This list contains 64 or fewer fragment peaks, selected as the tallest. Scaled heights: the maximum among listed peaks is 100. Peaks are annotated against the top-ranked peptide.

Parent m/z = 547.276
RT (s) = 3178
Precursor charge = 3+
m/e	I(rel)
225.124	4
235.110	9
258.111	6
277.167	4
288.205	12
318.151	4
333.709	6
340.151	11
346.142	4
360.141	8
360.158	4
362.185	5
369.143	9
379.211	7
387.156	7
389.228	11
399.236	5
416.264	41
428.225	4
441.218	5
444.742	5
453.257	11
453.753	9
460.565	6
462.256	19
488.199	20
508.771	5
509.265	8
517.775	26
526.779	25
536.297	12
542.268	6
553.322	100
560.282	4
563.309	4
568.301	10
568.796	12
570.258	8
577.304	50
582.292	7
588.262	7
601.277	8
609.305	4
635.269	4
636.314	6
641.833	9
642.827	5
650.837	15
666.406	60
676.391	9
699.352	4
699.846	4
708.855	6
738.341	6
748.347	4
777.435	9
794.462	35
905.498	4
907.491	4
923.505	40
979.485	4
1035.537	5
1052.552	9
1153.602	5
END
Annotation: y2 +IR (288.205), y3 +Q (416.264), y4 +H (553.322), y4^2+ (277.167), y5 +I (666.406), y5^2+ (333.709), y6 +Q (794.462), y7 +E (923.505), y7^2+ (462.256), y8 +E (1052.552), y8^2+ (526.779), y9 +T (1153.602), y9^2+ (577.304), y10^2+ +F (650.837), b2 +(pyro)-EL (225.124), b3 +D (340.151), b5 +FT (588.262), y3-NH3 (399.236), y4-NH3 (536.297), y6-NH3 (777.435), y6-NH3^2+ (389.228), y7-H2O (905.498), y7-H2O^2+ (453.257), y8-NH3 (1035.537), y8-H2O^2+ (517.775), y9-H2O^2+ (568.301), y9-NH3^2+ (568.796), y10-H2O^2+ (641.833), y11-H2O^2+ (699.352), y11-NH3^2+ (699.846), b5-H2O (570.258), EQ internal (258.111), TEE internal (360.141), QIH internal (379.211), TEEQ internal (488.199)
Candidate peptides:
1. (pyro)-ELDFTEEQIHQIR	70%

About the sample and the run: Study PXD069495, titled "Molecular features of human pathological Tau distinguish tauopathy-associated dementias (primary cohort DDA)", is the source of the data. organism=Homo sapiens. Recorded for this sample: material: cerebral cortex; clinical group: Alzheimer disease; extract: sarkosyl-insoluble fraction. For digestion, trypsin was used. MS/MS acquired on timsTOF Pro.